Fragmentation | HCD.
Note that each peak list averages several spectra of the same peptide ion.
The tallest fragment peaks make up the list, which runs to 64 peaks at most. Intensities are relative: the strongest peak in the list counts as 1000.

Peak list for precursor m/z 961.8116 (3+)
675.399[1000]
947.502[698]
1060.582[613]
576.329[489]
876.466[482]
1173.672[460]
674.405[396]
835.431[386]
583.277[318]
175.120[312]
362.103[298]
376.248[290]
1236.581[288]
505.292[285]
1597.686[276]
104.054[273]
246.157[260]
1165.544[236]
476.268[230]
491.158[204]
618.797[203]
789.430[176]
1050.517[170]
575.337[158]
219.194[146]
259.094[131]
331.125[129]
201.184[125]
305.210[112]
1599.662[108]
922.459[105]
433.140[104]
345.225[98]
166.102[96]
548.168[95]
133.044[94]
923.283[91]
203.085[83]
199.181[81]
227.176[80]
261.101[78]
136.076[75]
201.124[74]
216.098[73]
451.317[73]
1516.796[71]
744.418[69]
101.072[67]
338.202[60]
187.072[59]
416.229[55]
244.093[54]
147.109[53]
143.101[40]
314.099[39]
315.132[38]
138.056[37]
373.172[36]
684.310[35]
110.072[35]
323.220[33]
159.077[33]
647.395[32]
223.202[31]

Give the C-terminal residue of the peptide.
Arginine, i.e. R.

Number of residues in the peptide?
It contains 24 residues.

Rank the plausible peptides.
{"[+304.2054]-AEAVC[+57.0215]SQDAMDDIILASDVVMVAR": 0.99}

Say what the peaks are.
m/z 101.072: imm Q
m/z 104.054: imm M
m/z 133.044: imm C(cam)
m/z 159.077: internal AS
m/z 175.120: y1
m/z 187.072: internal DA
m/z 199.181: internal II-CO
m/z 203.085: internal AM
m/z 216.098: internal SQ
m/z 227.176: internal II
m/z 244.093: internal QD
m/z 246.157: y2
m/z 305.210: cleaved tag
m/z 315.132: internal QDA
m/z 331.125: internal SQD
m/z 345.225: y3
m/z 362.103: internal MDD
m/z 373.172: internal ASDV
m/z 376.248: b1
m/z 433.140: internal DAMD
m/z 476.268: y4
m/z 491.158: internal C[+57.0215]SQD
m/z 505.292: b2
m/z 575.337: y5
m/z 576.329: b3
m/z 674.405: y6
m/z 675.399: b4
m/z 789.430: y7
m/z 835.431: b5
m/z 876.466: y8
m/z 922.459: b6
m/z 947.502: y9
m/z 1050.517: b7
m/z 1060.582: y10
m/z 1165.544: b8
m/z 1173.672: y11
m/z 1236.581: b9
m/z 1516.796: y14
m/z 1597.686: b12

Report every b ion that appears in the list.
b1, b2, b3, b4, b5, b6, b7, b8, b9 and b12.

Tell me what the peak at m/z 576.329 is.
The ion observed at m/z 576.329 is b3. It represents the first 3 residues (AEA), charge 1+.

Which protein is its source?
Pyruvate kinase II (pykA, P21599), residues 227 to 250.